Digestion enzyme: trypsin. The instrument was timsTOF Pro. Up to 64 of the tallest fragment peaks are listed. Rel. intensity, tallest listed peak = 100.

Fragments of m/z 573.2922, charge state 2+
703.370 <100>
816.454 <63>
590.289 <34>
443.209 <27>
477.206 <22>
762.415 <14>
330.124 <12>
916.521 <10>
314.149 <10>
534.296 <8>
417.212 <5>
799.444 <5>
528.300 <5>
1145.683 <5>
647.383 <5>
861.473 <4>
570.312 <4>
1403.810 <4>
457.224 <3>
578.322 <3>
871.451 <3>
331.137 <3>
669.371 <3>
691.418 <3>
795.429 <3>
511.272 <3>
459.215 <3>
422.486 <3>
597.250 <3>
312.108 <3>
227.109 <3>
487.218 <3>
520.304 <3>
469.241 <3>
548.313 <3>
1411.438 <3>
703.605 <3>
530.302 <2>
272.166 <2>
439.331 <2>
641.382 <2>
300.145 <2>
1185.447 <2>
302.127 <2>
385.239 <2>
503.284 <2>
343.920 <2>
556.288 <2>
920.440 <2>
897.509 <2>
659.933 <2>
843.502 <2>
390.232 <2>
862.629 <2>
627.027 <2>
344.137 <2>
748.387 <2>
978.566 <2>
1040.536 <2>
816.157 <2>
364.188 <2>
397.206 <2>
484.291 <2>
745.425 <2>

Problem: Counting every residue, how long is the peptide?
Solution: Peptide length = 10 residues.

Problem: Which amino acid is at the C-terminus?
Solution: The residue is histidine (H).

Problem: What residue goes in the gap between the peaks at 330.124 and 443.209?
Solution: They sit 113.085 apart, and that matches leucine or isoleucine (L/I) (residue mass 113.084).

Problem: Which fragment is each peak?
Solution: 703.370 y6, 816.454 y7, 590.289 y5, 443.209 b4, 477.206 y4, 330.124 b3, 314.149 y3, 528.300 a5, 669.371 b6, 227.109 y2, 641.382 a6, 302.127 a3, 556.288 b5, 897.509 y8-H2O, 390.232 int LLY

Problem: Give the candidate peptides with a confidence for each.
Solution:
* DDVILLYSAH (99%)

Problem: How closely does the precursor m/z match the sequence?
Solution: Referenced to the computed m/z of 573.2955, the error is -5.7 ppm.

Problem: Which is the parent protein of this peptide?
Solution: Ferrochelatase (PDIGIT_LOCUS7558, A0A9W4UGC4), residues 254 to 263.